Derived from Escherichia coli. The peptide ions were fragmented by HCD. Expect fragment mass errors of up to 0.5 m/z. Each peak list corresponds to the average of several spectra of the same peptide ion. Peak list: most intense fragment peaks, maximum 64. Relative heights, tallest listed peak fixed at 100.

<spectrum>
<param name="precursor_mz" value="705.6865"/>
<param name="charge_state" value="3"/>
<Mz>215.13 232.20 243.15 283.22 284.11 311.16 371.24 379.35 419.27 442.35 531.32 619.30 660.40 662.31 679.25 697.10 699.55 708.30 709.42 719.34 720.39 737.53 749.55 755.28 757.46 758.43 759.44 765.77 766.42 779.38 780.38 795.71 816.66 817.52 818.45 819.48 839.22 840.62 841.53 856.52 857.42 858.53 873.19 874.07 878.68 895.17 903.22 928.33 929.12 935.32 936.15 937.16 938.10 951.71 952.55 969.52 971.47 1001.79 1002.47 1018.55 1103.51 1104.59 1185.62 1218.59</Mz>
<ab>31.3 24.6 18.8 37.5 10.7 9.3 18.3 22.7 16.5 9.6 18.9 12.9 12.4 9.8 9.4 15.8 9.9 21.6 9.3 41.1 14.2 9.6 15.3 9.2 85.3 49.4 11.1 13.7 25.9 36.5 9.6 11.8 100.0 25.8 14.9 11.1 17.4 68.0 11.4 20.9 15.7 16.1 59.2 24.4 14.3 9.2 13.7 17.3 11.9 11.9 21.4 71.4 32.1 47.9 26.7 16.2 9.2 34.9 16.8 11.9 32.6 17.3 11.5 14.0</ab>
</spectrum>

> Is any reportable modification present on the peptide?
Yes, the peptide has a heavy SILAC label on L11.

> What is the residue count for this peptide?
It contains 19 residues.

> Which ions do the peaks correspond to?
| m/z | ion |
|---|---|
| 232.20 | y2 |
| 283.22 | a2 |
| 311.16 | b2 |
| 379.35 | y7²⁺ |
| 531.32 | y5 |
| 660.40 | y6 |
| 755.28 | b6 |
| 757.46 | y7 |
| 758.43 | y7+i |
| 795.71 | y15²⁺ |
| 839.22 | y16²⁺ |
| 856.52 | y8 |
| 903.22 | y17²⁺ |
| 1218.59 | y11 |

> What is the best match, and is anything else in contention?
YFQSDNAADKL[Label:13C(6)]VPEGIEGR (0.99)

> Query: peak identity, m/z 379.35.
m/z: 379.35 | Ion: y7²⁺ | Description: the last 7 residues (PEGIEGR), charge 2+